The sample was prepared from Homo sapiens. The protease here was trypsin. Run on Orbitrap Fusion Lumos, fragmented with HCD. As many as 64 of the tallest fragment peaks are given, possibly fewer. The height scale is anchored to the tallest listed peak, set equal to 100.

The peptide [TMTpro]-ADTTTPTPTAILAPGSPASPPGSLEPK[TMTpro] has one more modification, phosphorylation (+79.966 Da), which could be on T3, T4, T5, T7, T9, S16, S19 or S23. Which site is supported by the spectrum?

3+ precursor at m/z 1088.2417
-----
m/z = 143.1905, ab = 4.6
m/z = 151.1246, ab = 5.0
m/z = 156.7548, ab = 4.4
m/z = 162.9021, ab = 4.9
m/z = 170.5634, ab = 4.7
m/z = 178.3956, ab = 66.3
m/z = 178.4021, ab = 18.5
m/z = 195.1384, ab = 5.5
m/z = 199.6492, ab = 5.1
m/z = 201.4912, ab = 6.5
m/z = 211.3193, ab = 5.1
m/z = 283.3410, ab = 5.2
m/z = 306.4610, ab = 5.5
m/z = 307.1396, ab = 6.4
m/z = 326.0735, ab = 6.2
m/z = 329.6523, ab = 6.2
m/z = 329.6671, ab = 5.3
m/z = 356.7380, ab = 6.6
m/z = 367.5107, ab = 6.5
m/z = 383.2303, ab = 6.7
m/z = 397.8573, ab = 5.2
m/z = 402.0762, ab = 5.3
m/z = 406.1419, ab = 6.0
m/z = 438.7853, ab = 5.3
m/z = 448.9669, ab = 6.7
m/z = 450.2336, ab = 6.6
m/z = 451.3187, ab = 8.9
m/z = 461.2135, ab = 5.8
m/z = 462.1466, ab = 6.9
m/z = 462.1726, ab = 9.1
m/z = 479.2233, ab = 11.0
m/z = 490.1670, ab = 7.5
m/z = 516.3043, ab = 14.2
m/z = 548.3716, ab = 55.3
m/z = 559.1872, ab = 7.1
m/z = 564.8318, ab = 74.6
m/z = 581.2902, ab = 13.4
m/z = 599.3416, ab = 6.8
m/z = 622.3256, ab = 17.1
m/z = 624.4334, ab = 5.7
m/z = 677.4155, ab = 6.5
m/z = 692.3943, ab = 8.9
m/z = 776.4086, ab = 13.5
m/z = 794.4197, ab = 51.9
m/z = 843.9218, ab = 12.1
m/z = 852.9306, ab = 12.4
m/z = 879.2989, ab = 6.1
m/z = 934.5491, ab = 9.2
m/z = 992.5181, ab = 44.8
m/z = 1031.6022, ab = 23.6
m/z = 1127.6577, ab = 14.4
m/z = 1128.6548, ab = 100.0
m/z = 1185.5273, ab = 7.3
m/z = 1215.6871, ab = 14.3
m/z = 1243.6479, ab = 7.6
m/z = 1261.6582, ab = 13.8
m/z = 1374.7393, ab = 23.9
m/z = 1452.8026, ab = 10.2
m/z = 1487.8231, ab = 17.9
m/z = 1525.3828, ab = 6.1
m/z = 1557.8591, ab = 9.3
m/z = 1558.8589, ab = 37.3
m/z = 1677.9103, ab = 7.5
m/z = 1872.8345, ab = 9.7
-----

The modification is located at S16, i.e. [TMTpro]-ADTTTPTPTAILAPGS[Phospho]PASPPGSLEPK[TMTpro]. Modification at S16 explains y11^2 at 692.3943 and y9 at 1215.6871; modification at S19 does not. For b11 at 1374.7393, b12 at 1487.8231 and b13 at 1558.8589, S16 gives a match and placement on T9 gives none. Agreement with y8^2 at 564.8318, y7 at 1031.6022 and y8 at 1128.6548 is found for S16 but not for S23.

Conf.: 98%
Fragment assignments:
ion	m/z
int PTAI	383.2303
int PASPP	450.2336
y1	451.3187
int PGS[Phospho]PA	490.1670
y7^2	516.3043
y2	548.3716
y8^2	564.8318
int PPGSLE	581.2902
y9-H2O^2	599.3416
y3	677.4155
y11^2	692.3943
b5-H2O	776.4086
b5	794.4197
y14-H2O^2	843.9218
y14^2	852.9306
y6	934.5491
b7	992.5181
y7	1031.6022
y8	1128.6548
y9	1215.6871
b10-H2O	1243.6479
b10	1261.6582
b11	1374.7393
y12-H3PO4	1452.8026
b12	1487.8231
b13	1558.8589
y15-H3PO4	1677.9103